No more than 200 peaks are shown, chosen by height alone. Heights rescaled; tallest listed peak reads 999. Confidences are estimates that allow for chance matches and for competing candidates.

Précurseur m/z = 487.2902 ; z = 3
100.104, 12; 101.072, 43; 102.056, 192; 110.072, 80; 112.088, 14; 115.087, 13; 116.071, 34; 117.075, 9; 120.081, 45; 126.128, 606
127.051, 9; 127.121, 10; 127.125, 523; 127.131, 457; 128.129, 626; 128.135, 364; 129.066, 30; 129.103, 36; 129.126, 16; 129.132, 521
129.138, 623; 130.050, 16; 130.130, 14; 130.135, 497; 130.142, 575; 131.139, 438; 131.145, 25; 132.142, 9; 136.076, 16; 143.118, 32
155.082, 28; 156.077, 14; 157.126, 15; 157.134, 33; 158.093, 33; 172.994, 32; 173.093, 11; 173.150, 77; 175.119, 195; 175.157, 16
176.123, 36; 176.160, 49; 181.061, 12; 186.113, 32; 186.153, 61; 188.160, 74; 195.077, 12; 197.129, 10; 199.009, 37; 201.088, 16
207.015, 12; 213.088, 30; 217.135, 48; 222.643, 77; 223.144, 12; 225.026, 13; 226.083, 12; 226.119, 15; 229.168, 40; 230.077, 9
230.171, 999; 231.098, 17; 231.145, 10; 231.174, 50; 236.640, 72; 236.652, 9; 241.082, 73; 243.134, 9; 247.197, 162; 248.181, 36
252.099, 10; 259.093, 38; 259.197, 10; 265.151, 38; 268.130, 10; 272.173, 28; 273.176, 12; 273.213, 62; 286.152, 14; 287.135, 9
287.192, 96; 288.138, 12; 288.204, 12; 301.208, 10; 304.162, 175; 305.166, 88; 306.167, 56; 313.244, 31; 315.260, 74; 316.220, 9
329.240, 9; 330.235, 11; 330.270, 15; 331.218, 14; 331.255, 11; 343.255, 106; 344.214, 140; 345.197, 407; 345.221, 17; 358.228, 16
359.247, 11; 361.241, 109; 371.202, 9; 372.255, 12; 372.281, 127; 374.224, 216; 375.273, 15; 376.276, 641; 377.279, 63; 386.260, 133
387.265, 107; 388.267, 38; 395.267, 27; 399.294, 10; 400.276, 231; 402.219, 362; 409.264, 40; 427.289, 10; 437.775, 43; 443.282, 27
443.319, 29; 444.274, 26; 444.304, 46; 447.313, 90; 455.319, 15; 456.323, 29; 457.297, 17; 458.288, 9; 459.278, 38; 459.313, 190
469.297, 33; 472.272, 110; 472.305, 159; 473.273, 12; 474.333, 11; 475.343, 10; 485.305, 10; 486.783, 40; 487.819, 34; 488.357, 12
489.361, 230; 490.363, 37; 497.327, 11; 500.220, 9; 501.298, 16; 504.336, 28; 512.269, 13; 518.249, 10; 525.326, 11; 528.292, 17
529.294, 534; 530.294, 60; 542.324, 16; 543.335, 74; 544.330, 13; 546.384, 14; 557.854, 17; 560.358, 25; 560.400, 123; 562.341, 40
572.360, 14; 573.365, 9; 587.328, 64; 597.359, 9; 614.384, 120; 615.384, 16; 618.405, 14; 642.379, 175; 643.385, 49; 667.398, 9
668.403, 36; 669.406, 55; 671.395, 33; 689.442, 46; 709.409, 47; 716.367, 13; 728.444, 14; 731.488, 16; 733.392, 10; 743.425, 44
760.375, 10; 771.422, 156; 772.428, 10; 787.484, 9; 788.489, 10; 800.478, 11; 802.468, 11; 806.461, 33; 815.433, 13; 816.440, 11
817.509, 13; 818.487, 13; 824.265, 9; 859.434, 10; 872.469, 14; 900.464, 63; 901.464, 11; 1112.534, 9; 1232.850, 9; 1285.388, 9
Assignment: (+229.16)-NQGIEEALK(+229.16) - very high, 99%
Formula: C58[13C]8H112N14[15N]2O20
Mass error: +2.7 ppm
Share of listed intensity explained: 60%
Bond coverage: 8 of 8
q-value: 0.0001
Source protein: Vinculin (Vcl, Q64727)
Position in protein: 220-228
Order not fixed by the main ion series: none
Fragment annotation:
y1: 376.276
y2: 489.361
y3: 560.400
y4: 689.442
y5: 818.487
b1: 344.214
b2: 472.272
b3: 529.294
b4: 642.379
b5: 771.422
b6: 900.464
y1-NH3: 359.247
y5-H2O: 800.478
b3-NH3: 512.269
a1: 316.220
a2: 444.274
a3: 501.298
a4: 614.384
a5: 743.425
a6: 872.469
Imm-Q: 101.072
Imm-E: 102.056
tag ion: 230.171
reporter: 126.128
reporter: 127.121
reporter: 127.125
reporter: 127.131
reporter: 128.129
reporter: 128.135
reporter: 129.126
reporter: 129.132
reporter: 129.138
reporter: 130.130
reporter: 130.135
reporter: 130.142
reporter: 131.139
reporter: 131.145
reporter iso1: 132.142
tag ion iso1: 231.174
b1 iso1: 345.221
y1 iso1: 377.279
b2 iso1: 473.273
y2 iso1: 490.363
b3 iso1: 530.294
a4 iso1: 615.384
b4 iso1: 643.385
b5 iso1: 772.428
b6 iso1: 901.464
Probable second peptide in the scan: (+229.16)-IEAQNK(+229.16)PFDAK(+229.16)/4 at m/z 487.79, with y2 447.313, b3 543.335, y3 562.341, b4 671.395, y4 709.409, y5 806.461

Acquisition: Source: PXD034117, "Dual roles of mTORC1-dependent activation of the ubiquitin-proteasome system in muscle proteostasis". The sample was prepared from Mus musculus. Sample details: material: skeletal muscle. Protein digestion was performed with trypsin. Measured on Q Exactive HF.